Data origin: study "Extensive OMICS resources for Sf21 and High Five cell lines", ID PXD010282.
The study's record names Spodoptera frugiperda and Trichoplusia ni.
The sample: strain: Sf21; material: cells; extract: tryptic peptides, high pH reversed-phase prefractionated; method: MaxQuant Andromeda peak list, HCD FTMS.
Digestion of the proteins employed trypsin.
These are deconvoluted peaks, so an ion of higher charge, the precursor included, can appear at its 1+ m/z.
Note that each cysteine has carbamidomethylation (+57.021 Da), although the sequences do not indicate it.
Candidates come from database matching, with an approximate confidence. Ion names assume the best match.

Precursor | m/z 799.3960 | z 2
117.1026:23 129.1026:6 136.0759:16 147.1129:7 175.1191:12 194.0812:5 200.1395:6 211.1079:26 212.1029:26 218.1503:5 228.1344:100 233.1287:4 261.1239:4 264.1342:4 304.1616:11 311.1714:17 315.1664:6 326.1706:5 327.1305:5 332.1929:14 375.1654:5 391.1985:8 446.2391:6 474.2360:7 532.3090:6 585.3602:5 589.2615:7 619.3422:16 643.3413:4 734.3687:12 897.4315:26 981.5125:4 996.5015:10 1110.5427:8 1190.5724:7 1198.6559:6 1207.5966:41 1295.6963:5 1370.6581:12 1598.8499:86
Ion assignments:
147.1129	y1
218.1503	y2
332.1929	y3
532.3090	y5
619.3422	y6
734.3687	y7
897.4315	y8
996.5015	y9
1110.5427	y10
1207.5966	y11
1370.6581	y12
228.1344	b2
391.1985	b3
129.1026	y1-H2O
315.1664	y3-NH3
1190.5724	y11-NH3
211.1079	b2-NH3
200.1395	a2
212.1029	internal-PN
233.1287	internal-YP-CO
261.1239	internal-YP
311.1714	internal-PNV
375.1654	internal-YPN
474.2360	internal-YPNV
589.2615	internal-PNVYD
136.0759	Imm-Y
Rank 1: VQYPNVYDSSINAK (almost certain, 99%)
Modified residues: none | Calculated mass: 1596.7784 Da | Precursor error: -0.6 ppm | Matched intensity: 69% | Measured neutral mass: 1596.777 Da | Order not fixed by the main ion series: V1-Q2, S10-I11